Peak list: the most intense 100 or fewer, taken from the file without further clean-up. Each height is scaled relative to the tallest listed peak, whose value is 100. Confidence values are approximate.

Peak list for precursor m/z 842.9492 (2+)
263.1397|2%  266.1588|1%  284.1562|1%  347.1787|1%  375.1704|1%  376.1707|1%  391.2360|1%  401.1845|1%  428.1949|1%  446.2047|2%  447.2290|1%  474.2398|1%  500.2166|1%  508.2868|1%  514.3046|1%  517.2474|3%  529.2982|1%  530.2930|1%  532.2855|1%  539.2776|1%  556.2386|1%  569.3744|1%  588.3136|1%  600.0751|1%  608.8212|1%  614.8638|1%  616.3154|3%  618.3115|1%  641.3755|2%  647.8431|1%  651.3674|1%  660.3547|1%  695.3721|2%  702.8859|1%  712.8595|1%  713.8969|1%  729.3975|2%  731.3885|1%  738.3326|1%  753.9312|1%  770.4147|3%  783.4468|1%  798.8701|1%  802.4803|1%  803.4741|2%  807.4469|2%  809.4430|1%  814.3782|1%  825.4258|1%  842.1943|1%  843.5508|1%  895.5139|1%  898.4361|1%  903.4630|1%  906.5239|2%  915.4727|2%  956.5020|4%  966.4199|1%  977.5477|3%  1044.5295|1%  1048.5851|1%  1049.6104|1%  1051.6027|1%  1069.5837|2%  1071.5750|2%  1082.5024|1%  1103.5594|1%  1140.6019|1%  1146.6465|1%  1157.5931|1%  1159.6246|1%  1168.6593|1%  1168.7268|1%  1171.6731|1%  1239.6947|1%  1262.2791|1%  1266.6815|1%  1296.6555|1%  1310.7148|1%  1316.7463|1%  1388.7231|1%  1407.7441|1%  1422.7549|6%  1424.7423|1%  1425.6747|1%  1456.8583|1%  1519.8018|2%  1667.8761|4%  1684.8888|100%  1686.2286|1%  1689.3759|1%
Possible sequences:
#1 C(cam)K(hib)AAVLWELHKPF (confidence 0.90)
Calculated mass: 1683.8807 Da | Cleavages seen: 11 of 12 | Source protein: Alcohol dehydrogenase 1 (Adh1, P00329) | Location: 10-22 | Measured neutral mass: 1683.884 Da | Specificity: one end was not made by the enzyme | Residues whose order the peaks leave open: C1-K2
Identified fragments: 1684.8888 = parent; 1422.7549 = b11; 956.5020 = y7; 770.4147 = y6; 517.2474 = b4; 616.3154 = b5; 1069.5837 = y8; 446.2047 = b3; 1519.8018 = b12; 641.3755 = y5; 729.3975 = b6; 263.1397 = y2; 915.4727 = b7; 1239.6947 = y10; 391.2360 = y3; 702.8859 = b11-H2O++; 898.4361 = b7-NH3; 1310.7148 = y11; 588.3136 = a5; 508.2868 = internal ELHK; 1168.6593 = y9; 753.9312 = y12-H2O++; 347.1787 = a2; 428.1949 = b3-H2O; 647.8431 = b10++; 500.2166 = b4-NH3; 1044.5295 = b8; 375.1704 = b2; 1157.5931 = b9

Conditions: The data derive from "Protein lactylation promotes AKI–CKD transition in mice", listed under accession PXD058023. The biological material was derived from Mus musculus. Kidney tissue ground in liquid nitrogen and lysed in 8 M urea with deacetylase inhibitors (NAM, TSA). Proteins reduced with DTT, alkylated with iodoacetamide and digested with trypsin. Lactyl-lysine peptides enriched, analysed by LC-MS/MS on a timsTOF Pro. Recorded for this sample: material: kidney. The proteins had been digested by trypsin. Acquired on timsTOF Pro. Note that fragments of known charge are reported as if singly charged.